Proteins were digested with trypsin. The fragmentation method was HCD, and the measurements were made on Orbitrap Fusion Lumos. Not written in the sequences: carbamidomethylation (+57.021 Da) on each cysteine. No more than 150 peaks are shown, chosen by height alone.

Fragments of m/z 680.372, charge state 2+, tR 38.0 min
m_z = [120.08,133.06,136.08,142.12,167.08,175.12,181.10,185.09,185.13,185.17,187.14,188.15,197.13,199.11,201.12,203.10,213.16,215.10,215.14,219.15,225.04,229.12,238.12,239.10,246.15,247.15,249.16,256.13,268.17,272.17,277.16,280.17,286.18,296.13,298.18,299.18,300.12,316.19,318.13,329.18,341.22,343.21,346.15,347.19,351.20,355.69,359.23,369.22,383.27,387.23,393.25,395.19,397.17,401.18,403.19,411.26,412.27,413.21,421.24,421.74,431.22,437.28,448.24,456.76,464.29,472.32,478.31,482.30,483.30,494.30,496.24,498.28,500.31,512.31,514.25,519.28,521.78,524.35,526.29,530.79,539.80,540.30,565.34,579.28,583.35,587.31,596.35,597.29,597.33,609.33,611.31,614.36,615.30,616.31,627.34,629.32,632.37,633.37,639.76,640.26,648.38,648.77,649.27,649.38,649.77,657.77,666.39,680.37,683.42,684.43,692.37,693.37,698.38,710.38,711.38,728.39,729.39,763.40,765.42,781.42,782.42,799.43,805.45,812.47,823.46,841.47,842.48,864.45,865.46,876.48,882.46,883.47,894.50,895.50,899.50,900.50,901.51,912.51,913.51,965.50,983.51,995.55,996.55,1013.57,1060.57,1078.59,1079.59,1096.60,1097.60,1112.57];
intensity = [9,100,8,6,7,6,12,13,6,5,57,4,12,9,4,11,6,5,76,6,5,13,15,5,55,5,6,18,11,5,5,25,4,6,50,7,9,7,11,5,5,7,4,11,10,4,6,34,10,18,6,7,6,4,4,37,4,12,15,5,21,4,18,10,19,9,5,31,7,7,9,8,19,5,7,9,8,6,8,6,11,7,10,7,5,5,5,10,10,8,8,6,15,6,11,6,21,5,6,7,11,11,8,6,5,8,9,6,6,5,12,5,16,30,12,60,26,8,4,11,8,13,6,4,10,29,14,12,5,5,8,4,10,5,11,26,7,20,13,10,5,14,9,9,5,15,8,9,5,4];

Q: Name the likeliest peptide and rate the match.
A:
#1 ITTDPTVLATTLN	99%

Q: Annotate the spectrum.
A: 133.06: y1+ | 181.10: int. PT-H2O | 185.09: int. TT-H2O | 185.13: int. LA | 185.17: int. VL-CO | 187.14: a2+ | 188.15: a2+ 13C | 197.13: b2-H2O+ | 199.11: int. PT | 201.12: int. TV | 203.10: int. TT | 213.16: int. VL | 215.14: b2+ | 229.12: y2-NH3+ | 246.15: y2+ | 247.15: y2+ 13C | 268.17: int. LAT-H2O | 286.18: int. LAT | 298.18: b3-H2O+ | 299.18: b3-H2O+ 13C | 300.12: int. TTD-H2O | 316.19: b3+ | 318.13: int. TTD | 329.18: y3-H2O+ | 347.19: y3+ | 387.23: int. LATT | 411.26: int. PTVL | 412.27: int. PTVL 13C | 413.21: b4-H2O+ | 431.22: b4+ | 448.24: y4+ | 482.30: int. PTVLA | 483.30: int. PTVLA 13C | 519.28: y5+ | 583.35: int. PTVLAT | 611.31: b6-H2O+ | 614.36: y6-H2O+ | 629.32: b6+ | 632.37: y6+ | 633.37: y6+ 13C | 710.38: b7-H2O+ | 711.38: b7-H2O+ 13C | 728.39: b7+ | 729.39: b7+ 13C | 823.46: b8-H2O+ | 841.47: b8+ | 842.48: b8+ 13C | 894.50: b9-H2O+ | 895.50: b9-H2O+ 13C | 912.51: b9+ | 913.51: b9+ 13C | 995.55: b10-H2O+ | 996.55: b10-H2O+ 13C | 1096.60: b11-H2O+ | 1097.60: b11-H2O+ 13C

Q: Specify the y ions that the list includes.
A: y1, y2, y3, y4, y5 and y6.

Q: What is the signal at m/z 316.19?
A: Assignment for m/z 316.19: b3+, i.e. the first 3 residues (ITT), charge 1+.